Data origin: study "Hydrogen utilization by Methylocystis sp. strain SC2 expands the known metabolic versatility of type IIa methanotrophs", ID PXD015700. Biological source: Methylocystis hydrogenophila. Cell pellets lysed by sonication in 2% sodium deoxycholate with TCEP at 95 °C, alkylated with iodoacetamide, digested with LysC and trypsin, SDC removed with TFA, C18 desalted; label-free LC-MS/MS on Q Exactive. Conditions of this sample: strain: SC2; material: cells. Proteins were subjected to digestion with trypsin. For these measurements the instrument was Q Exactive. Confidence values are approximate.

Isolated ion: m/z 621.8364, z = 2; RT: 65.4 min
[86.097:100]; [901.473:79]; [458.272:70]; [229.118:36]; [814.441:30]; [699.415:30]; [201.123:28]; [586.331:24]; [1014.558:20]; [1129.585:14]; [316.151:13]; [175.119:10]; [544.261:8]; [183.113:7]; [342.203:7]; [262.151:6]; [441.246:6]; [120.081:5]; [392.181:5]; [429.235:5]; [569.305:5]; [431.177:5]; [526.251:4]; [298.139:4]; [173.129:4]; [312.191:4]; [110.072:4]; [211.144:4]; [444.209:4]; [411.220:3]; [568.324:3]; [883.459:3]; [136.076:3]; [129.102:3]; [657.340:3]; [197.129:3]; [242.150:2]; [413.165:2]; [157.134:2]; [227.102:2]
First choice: LDISDLQPVSR (very strong)
Molecular formula: C53H91N15O19
Mass error: -2.7 ppm
Share of listed intensity explained: 92%
Backbone bonds with an ion: 9 of 10
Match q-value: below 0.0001
Peak assignments: 86.097 -> imm L/I | 175.119 -> y1+ | 197.129 -> internal-PV | 201.123 -> a2+ | 229.118 -> b2+ | 242.150 -> internal-LQ | 262.151 -> y2+ | 298.139 -> internal-DIS-H2O | 316.151 -> internal-DIS | 342.203 -> b3+ | 411.220 -> b4-H2O+ | 429.235 -> b4+ | 431.177 -> internal-DISD | 441.246 -> y4-NH3+ | 444.209 -> internal-SDLQ | 458.272 -> y4+ | 526.251 -> b5-H2O+ | 544.261 -> b5+ | 568.324 -> y5-H2O+ | 569.305 -> y5-NH3+ | 586.331 -> y5+ | 657.340 -> b6+ | 699.415 -> y6+ | 814.441 -> y7+ | 883.459 -> y8-H2O+ | 901.473 -> y8+ | 1014.558 -> y9+ | 1129.585 -> y10+